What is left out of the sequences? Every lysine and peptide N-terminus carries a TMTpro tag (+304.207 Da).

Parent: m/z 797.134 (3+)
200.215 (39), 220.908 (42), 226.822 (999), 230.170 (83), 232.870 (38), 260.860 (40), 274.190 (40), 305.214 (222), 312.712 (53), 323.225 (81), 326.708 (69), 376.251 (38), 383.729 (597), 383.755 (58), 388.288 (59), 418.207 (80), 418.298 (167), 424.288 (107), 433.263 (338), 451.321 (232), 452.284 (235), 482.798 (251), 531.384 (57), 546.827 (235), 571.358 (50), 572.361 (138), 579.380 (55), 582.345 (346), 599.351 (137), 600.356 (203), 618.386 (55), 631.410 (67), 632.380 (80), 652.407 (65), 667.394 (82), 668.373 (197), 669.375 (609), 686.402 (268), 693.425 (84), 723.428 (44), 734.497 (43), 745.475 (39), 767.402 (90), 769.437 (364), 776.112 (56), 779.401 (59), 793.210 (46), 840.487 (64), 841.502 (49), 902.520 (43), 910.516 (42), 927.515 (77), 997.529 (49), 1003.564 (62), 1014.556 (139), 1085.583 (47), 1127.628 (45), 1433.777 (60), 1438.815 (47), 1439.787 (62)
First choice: LPHNVVQAVISSFNQK
Reliability: 0.99
PTMs: only the fixed ones; Calculated mass: 2388.3775 Da; Explained intensity: 38%; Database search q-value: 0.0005; Protein: FliG protein (fliG, Q6MIY0); Position in protein: 405-420; Protein's organism: Bdellovibrio bacteriovorus
Assignments: 305.21 = tag ion, 326.71 = b3^2, 383.73 = b4^2, 418.30 = b1, 433.26 = b5^2, 451.32 = y1, 482.80 = b6^2, 546.83 = b7^2, 579.38 = y2, 582.35 = b8^2, 652.41 = b3, 693.43 = y3, 723.43 = b11-NH3^2, 840.49 = y4, 927.52 = y5, 997.53 = y6-NH3, 1014.56 = y6, 1127.63 = y7

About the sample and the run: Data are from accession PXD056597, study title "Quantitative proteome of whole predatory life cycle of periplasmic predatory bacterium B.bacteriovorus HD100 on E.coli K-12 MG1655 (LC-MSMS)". This sample is of Bdellovibrio bacteriovorus HD100 origin. Recorded for this sample: strain: HD100 and K-12 MG1655; material: cell pellet; genotype: wild type; medium: Ca/HEPES buffer. Protein cleavage by trypsin. Spectra were acquired on Orbitrap Fusion Lumos.